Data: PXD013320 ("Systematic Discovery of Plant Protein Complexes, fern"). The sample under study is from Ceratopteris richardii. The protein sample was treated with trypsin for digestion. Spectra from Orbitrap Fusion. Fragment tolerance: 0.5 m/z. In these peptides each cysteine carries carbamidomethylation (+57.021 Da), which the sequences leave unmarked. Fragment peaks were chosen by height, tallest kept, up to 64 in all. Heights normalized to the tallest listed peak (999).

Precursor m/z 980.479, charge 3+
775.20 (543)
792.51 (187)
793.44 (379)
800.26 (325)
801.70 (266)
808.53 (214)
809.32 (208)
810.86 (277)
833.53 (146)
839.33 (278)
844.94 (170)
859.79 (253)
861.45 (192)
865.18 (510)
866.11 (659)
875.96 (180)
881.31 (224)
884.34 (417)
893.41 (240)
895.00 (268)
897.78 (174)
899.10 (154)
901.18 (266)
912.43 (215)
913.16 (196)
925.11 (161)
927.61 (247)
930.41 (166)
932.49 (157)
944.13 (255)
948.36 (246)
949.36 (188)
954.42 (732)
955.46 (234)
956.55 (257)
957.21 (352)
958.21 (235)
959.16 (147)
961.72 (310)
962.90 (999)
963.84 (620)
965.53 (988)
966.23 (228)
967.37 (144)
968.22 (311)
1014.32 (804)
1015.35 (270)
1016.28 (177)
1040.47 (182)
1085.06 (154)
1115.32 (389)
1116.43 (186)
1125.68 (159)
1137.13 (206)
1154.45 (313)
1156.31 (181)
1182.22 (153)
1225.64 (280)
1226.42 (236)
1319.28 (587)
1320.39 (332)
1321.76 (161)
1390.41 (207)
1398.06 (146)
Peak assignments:
775.20: b(15)++
810.86: b(16)++
839.33: b(17)++
844.94: y(17)++
893.41: y(18)++
957.21: y(9)
958.21: y(9) 13C
1014.32: y(10)
1015.35: y(10) 13C
1040.47: b(21)++
1115.32: y(11)
1116.43: y(11) 13C
1154.45: b(11)
1319.28: y(13)
1320.39: y(13) 13C
1390.41: y(14)
Match: GVVADLSHCNTPAQVAGFTGPEELGDGLK
Chance of being right: 0.90
Mods: only the fixed ones; Monoisotopic mass: 2938.4131 Da; Matched intensity: 28%; Backbone bonds with an ion: 9 of 28; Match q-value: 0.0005; Source protein: malate dehydrogenase (KP509_28G059400, A0A8T2REE3); Species: Ceratopteris richardii; Precursor neutral mass: 2938.415 Da; Order not fixed by the main ion series: G1-T11, A13-V15, E22-K29